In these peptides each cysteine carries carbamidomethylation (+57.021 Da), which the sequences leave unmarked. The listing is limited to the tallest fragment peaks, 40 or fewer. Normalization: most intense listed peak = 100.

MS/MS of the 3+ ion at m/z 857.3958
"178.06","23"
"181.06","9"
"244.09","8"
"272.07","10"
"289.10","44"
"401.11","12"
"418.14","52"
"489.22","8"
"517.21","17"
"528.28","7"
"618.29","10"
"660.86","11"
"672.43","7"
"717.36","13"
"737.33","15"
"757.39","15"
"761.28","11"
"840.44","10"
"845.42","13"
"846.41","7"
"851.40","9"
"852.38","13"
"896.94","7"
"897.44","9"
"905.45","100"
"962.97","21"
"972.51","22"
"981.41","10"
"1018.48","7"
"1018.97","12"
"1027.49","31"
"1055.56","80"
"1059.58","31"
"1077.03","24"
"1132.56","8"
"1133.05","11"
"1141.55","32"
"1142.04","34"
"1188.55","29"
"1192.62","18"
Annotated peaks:
y15^2	905.45
y9	1055.56
b3	418.14
b2	289.10
y19^2	1141.55
y17^2	1027.49
y18^2	1077.03
y16^2	962.97
y10	1192.62
b4	517.21
y7	845.42
y6	717.36
y17-NH3^2	1018.97
b3-NH3	401.11
y11^2	660.86
y19-NH3^2	1133.05
b6	761.28
b2-NH3	272.07
y15-NH3^2 iso1	897.44
precursor-H2O^3	851.40
y9^2	528.28
y17-H2O^2	1018.48
y15-NH3^2	896.94
Assignment: CQEVEDPNYDKHPIQSNVQNR (prob. 99%)
Precursor error: +1.6 ppm; Neutral mass: 2569.166 Da

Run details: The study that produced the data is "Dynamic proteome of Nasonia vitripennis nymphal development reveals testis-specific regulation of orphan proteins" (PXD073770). Sample from Nasonia vitripennis. The peptides result from digestion with trypsin. Acquisition was done on Q Exactive HF.